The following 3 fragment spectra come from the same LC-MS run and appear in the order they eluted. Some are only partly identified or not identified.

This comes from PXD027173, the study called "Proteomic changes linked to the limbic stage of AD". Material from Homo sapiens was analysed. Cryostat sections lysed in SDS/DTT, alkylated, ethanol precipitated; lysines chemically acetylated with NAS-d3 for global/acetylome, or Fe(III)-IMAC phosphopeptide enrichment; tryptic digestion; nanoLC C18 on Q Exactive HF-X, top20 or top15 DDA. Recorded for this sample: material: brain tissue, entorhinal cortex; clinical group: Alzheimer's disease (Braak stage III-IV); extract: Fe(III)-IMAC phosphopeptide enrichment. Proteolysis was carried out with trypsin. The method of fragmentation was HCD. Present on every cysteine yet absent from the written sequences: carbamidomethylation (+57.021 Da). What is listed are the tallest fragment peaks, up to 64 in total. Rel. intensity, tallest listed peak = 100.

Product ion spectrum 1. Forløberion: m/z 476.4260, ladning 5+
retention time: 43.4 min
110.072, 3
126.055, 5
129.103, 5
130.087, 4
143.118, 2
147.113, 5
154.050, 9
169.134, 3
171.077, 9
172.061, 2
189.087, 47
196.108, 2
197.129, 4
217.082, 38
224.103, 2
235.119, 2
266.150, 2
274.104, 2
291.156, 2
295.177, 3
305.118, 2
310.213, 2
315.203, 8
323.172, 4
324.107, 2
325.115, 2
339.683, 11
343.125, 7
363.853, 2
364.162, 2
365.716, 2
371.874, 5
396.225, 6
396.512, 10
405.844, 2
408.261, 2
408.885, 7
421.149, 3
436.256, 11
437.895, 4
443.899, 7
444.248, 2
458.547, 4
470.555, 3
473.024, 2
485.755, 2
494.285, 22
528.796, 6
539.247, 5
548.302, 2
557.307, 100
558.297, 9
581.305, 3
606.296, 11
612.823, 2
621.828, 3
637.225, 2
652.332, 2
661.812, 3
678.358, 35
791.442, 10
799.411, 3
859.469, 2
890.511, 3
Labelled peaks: 147.113 = y1+ +K, 365.716 = y6++, 859.469 = y7+ +E, 558.297 = y10++ +GAQ, 324.107 = b2+ +RS[Phospho], 129.103 = y1-H2O+, 130.087 = y1-NH3+, 485.755 = y8-NH3++, 473.024 = precursor-NH3^5, 110.072 = imm. H
Proposed peptide: RS[Phospho]PTHEKN[Deamidated]TMGAQEAHIYVK [less likely]

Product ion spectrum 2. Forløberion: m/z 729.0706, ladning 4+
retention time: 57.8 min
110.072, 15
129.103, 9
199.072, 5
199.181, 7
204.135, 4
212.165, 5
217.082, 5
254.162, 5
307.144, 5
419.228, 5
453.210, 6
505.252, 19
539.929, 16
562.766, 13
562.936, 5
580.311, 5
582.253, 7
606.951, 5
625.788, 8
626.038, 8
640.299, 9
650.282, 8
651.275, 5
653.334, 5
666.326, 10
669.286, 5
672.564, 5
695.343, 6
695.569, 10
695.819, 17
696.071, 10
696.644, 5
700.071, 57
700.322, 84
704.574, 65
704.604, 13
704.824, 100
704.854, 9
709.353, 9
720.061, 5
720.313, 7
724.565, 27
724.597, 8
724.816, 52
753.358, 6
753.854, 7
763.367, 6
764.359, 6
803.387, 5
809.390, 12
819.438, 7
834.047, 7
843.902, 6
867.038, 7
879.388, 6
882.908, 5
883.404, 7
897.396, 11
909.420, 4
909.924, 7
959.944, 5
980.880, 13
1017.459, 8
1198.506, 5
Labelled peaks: 204.135 = y2+ +GK, 580.311 = y5+ +FQT, 709.353 = y6+ +E, 419.228 = y7++ +K, 505.252 = y9++ +GD, 562.766 = y10++ +N[Deamidated], 695.343 = y12++ +HK, 809.390 = y14++ +PM, 539.929 = y14+++, 650.282 = y22++++, 217.082 = b2+ +ES, 453.210 = b4+ +VH, 582.253 = b5+ +E, 669.286 = b6+ +S, 897.396 = b8+ +ID, 129.103 = y1-H2O+, 819.438 = y7-H2O+, 843.902 = y15-H3PO4++, 909.420 = y16-H3PO4++, 959.944 = y17-H3PO4++, 1017.459 = y18-H3PO4++, 199.072 = b2-H2O+, 651.275 = b6-H2O+, 764.359 = b7-H2O+, 879.388 = b8-H2O+, 1198.506 = b11-H3PO4+, 704.574 = precursor-H3PO4++++, 724.565 = precursor-H2O++++, 724.816 = precursor-NH3++++, 110.072 = imm. H, 704.824 = precursor-H3PO4++++ isotope, 909.924 = y16-H3PO4++ isotope
Proposed peptide: ESVHESIDTMS[Phospho]PMHKN[Deamidated]GDKEFQTGK [highly likely]
Molecular formula: C118H186N33O47PS2
Theoretical neutral mass: 2912.2358 Da
Share of listed intensity explained: 56%
Organism: Homo sapiens

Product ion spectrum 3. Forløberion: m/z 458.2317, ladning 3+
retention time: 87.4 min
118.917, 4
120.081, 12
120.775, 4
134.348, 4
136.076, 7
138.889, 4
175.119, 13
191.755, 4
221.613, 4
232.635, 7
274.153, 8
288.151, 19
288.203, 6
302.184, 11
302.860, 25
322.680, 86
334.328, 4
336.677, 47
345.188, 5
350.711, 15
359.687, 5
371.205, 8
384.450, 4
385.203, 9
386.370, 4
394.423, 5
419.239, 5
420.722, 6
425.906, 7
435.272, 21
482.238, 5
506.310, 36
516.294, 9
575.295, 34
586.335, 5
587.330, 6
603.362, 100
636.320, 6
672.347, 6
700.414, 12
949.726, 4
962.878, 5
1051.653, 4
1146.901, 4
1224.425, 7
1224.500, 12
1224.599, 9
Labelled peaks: 175.119 = y1+ +R, 288.203 = y2+ +I, 435.272 = y3+ +F, 506.310 = y4+ +A, 603.362 = y5+ +P, 302.184 = y5++, 700.414 = y6+ +P, 350.711 = y6++, 636.320 = y10++, 345.188 = b3+ +TSR, 586.335 = y5-NH3+, 587.330 = y10-H3PO4++, 575.295 = b5-H3PO4+, 288.151 = b5-H3PO4++, 672.347 = b6-H3PO4+, 336.677 = b6-H3PO4++, 385.203 = b7-H3PO4++, 420.722 = b8-H3PO4++, 120.081 = imm. F
Proposed peptide: TSRFT[Phospho]PPAFIR [almost certain]
Molecular formula: C60H94N17O18P
Theoretical neutral mass: 1371.6700 Da
Share of listed intensity explained: 58%
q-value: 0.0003
Organism: Homo sapiens